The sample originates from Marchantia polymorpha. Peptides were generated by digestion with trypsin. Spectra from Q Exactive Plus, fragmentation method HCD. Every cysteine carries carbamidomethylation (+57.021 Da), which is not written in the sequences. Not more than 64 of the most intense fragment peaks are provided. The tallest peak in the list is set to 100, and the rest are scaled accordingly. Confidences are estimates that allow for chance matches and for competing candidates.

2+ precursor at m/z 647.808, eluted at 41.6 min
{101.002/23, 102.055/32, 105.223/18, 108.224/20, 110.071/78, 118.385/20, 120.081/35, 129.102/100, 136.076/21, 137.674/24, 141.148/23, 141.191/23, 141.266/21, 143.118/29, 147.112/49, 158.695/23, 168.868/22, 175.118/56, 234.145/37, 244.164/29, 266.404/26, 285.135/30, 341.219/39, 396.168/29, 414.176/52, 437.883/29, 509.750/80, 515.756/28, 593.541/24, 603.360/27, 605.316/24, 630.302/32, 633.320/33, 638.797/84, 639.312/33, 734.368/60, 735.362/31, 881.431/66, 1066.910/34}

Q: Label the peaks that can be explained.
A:
| m/z | ion |
|---|---|
| 147.112 | y1 +K |
| 234.145 | y2 +S |
| 633.320 | y6 |
| 734.368 | y7 +T |
| 881.431 | y8 +F |
| 509.750 | y9++ +H |
| 414.176 | b3 +EFH |
| 129.102 | y1-H2O |
| 396.168 | b3-H2O |
| 102.055 | a1 |
| 638.797 | precursor-H2O++ |
| 285.135 | int. FH |
| 110.071 | immonium H |
| 120.081 | immonium F |

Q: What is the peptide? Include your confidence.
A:
  EFHFTAEAQSK | 99%

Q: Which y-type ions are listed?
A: y1, y2, y6, y7, y8 and y9.